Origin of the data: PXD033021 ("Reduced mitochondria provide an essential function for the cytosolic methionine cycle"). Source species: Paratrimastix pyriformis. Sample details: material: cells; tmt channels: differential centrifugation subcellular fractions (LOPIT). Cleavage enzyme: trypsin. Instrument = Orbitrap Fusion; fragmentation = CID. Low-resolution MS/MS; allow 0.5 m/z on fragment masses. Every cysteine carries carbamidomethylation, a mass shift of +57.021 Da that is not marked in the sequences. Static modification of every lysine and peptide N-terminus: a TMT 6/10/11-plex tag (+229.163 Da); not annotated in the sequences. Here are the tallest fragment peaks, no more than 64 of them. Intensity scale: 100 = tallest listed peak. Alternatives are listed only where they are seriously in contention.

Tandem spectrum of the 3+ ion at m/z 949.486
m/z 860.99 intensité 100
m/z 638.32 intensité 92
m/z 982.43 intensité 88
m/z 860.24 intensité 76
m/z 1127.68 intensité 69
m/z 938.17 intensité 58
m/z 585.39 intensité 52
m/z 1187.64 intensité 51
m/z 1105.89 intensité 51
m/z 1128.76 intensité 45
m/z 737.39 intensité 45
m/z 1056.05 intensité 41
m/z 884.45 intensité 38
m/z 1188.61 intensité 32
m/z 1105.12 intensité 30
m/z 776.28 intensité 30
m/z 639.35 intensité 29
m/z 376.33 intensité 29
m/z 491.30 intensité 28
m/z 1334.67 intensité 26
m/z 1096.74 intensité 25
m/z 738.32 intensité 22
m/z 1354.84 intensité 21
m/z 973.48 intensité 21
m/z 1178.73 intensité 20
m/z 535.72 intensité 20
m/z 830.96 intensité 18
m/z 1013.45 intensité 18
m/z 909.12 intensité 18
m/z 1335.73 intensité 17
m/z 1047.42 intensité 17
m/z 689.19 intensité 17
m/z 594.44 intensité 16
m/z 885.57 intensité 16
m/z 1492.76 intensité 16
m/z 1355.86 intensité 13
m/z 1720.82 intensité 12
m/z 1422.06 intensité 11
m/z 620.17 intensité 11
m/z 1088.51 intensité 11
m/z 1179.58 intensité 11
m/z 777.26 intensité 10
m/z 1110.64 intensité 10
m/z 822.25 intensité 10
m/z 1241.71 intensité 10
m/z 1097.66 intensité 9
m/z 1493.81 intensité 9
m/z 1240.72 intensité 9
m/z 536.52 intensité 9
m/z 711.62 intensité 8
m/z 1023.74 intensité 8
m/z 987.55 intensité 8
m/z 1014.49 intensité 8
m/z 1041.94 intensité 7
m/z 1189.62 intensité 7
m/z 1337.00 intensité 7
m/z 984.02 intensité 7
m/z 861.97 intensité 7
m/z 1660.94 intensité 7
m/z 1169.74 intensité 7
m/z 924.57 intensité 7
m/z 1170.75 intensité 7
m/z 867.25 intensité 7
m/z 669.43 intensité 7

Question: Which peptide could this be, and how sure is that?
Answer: VACESPNTVFSANINEFVFDK (very high)

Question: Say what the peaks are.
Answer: 376.33 y1 | 491.30 y2 | 594.44 b9++ | 638.32 y3 | 639.35 y3 iso1 | 689.19 b4 | 711.62 b11++ | 737.39 y4 | 738.32 y4 iso1 | 776.28 b5 | 777.26 b5 iso1 | 860.24 b14++ | 884.45 y5 | 885.57 y5 iso1 | 982.43 b16++ | 1013.45 y6 | 1014.49 y6 iso1 | 1088.51 b8 | 1105.12 b18++ | 1110.64 y7-NH3 | 1127.68 y7 | 1128.76 y7 iso1 | 1178.73 b19++ | 1187.64 b9 | 1188.61 b9 iso1 | 1240.72 y8 | 1334.67 b10 | 1335.73 b10 iso1 | 1354.84 y9 | 1355.86 y9 iso1 | 1492.76 b12 | 1493.81 b12 iso1

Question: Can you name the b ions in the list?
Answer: b4, b5, b8, b9, b10, b11, b12, b14, b16, b18 and b19.

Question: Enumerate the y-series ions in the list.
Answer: y1, y2, y3, y4, y5, y6, y7, y8 and y9.

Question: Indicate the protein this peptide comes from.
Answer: Uncharacterized protein (PAPYR_4138, A0ABQ8UKK4), residues 46 to 66.

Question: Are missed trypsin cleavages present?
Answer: The peptide contains none.